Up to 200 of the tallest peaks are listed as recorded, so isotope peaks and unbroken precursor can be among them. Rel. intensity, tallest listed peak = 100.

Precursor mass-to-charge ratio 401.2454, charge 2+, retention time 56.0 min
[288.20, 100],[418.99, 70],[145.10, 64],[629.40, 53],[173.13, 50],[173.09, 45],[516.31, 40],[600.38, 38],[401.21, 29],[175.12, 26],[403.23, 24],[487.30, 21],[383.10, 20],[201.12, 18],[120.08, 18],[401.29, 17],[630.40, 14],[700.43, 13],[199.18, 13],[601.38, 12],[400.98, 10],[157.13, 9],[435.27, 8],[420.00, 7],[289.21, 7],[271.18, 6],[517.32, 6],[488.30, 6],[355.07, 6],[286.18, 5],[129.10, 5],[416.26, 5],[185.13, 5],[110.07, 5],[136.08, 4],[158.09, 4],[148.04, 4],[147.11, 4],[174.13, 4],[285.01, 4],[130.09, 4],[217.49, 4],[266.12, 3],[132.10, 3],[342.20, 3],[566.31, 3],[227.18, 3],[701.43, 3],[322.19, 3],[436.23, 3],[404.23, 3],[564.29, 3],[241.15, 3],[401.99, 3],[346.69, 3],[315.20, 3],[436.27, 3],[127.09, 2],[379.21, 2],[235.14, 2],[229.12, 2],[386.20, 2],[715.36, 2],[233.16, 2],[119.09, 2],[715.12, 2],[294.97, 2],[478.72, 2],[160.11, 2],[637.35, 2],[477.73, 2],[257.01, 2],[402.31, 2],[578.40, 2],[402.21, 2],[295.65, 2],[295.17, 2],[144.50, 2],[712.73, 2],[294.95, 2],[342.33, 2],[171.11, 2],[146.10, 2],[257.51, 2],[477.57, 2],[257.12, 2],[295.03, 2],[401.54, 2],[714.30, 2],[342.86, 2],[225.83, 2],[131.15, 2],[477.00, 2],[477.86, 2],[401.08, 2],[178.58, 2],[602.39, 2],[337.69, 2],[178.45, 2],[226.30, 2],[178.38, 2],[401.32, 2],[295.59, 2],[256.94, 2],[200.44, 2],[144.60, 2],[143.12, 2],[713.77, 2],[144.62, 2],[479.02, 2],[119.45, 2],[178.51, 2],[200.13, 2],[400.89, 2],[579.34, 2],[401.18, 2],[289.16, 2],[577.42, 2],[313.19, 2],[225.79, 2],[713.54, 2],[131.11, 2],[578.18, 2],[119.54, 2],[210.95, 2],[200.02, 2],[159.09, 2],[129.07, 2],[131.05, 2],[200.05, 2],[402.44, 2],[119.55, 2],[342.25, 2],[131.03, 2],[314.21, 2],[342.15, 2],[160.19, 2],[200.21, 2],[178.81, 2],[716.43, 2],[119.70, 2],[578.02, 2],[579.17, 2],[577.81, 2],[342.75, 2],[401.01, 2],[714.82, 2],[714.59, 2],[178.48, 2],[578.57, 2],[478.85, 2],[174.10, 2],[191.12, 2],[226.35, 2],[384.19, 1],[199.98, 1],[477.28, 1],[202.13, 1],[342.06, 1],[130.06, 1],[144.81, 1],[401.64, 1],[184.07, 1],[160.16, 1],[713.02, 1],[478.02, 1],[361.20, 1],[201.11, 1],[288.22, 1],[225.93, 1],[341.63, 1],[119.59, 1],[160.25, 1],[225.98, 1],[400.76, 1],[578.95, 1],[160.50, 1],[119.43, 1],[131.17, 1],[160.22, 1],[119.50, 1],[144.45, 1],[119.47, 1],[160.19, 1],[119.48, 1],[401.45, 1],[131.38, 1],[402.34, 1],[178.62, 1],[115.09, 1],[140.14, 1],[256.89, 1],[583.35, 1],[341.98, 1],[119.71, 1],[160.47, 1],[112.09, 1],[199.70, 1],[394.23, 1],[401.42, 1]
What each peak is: y1 +R = 175.12, y2 +L = 288.20, y3 +D = 403.23, y4 +I = 516.31, y5 +I = 629.40, y5^2 = 315.20, y6 +A = 700.43, b2 +TA = 173.09, b3 +I = 286.18, y1-17 = 158.09, y2-17 = 271.18, y3-17 = 386.20, a2 = 145.10, int(AI-28) = 157.13, int(AI) = 185.13, int(II-28) = 199.18, int(ID-28) = 201.12, int(II) = 227.18, int(ID) = 229.12, int(IID) = 342.20, imm. R-17 = 112.09, a2 13C = 146.10, b2 13C = 174.10, int(ID-28) 13C = 202.13, y2 13C = 289.21, y3 13C = 404.23, y4 13C = 517.32, y5 13C = 630.40, y6 13C = 701.43
Candidates, best first: {"TAIIDLR": "very strong, 99%"}
Formula: C35H64N10O11; Calculated mass: 800.4756 Da; Mass error: +0.8 ppm; Matched intensity: 44%; Cleavages seen: 6 of 6; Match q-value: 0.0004; Protein: Vacuolar-sorting protein SNF7 (A0A0F7SE82); Protein's organism: Phaffia rhodozyma; Observed mass: 800.476 Da; Residues whose order the peaks leave open: none

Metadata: The origin of the sample is Phaffia rhodozyma. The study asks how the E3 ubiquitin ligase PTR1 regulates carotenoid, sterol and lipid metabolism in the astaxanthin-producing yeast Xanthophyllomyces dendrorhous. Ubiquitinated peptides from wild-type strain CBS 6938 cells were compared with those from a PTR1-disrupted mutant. Experimental condition: strain: CBS 6938; genotype: wild type; material: cells; time: 12 h culture; extract: K-ε-GG ubiquitin remnant peptide enrichment. Digestion: trypsin. For these measurements the instrument was Q Exactive HF-X and fragmentation was done by HCD.